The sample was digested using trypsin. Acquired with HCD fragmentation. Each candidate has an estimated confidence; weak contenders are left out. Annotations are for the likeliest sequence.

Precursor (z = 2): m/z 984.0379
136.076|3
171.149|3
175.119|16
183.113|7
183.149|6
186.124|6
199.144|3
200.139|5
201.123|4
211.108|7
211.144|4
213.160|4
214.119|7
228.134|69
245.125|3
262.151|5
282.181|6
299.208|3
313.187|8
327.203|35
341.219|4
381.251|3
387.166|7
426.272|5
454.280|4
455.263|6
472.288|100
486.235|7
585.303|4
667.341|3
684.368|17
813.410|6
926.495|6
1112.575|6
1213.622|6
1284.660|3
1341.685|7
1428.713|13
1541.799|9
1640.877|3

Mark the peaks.
175.119: y1, 262.151: y2, 472.288: y4, 684.368: y6, 813.410: y7, 926.495: y8, 1112.575: y9, 1213.622: y10, 1284.660: y11, 1341.685: y12, 1428.713: y13, 1541.799: y14, 1640.877: y15, 228.134: b2, 327.203: b3, 426.272: b4, 245.125: y2-NH3, 454.280: y4-H2O, 455.263: y4-NH3, 667.341: y6-NH3, 211.108: b2-NH3, 200.139: a2, 299.208: a3, 171.149: VV-CO internal, 183.113: LS-H2O internal, 183.149: PI-CO internal, 186.124: NV-CO internal, 199.144: VV internal, 201.123: LS internal, 211.144: PI internal, 213.160: VL internal, 214.119: NV internal, 313.187: NVV internal

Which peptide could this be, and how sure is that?
LNVVLSGATWLEPDPISR
Estimated confidence: very strong, 99%

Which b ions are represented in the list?
b2, b3 and b4.

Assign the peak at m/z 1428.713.
The peak at m/z 1428.713 comes from y13, that is, the last 13 residues (SGATWLEPDPISR), charge 1+.

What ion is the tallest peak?
That peak, m/z 472.288, is y4: the last 4 residues (PISR), charge 1+.